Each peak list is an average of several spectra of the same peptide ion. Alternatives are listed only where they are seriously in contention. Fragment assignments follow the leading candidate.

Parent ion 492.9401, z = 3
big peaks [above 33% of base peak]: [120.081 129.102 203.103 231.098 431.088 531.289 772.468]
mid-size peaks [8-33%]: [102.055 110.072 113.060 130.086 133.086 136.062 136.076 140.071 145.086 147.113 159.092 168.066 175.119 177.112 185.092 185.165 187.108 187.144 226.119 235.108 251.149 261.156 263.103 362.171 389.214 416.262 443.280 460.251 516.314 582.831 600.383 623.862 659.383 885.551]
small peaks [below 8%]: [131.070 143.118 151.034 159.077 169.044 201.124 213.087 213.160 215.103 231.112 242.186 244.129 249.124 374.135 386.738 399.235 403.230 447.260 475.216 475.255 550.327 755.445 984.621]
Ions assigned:
ion	m/z
y1 +K	147.113
y2 +N	261.156
y4 +GA	389.214
y5 +A	460.251
y6 +A	531.289
y7 +K	659.383
y8 +L	772.468
y8++	386.738
y9 +I	885.551
y9++	443.280
y10 +V	984.621
y11++ +D	550.327
y12++ +F	623.862
b2 +TE	231.098
y1-H2O	129.102
y1-NH3	130.086
y2-NH3	244.129
y8-NH3	755.445
b2-H2O	213.087
a2	203.103
internal VI-CO	185.165
internal DV-CO	187.108
internal VI	213.160
internal DV	215.103
internal FD-CO	235.108
internal LK	242.186
internal FD	263.103
internal FDV	362.171
internal FDVI	475.255
imm(E)	102.055
imm(F)	120.081
Proposed peptides:
#1 TEFDVILKAAGANK | near certain
Modified residues: none
Explained intensity: 61%
Bond coverage: 11 of 13
Protein match: Large ribosomal subunit protein bL12 (rplL, P0A7K2)
Position in protein: 53-66

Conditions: The biological source of the sample is Escherichia coli. The spectra were recorded with HCD fragmentation.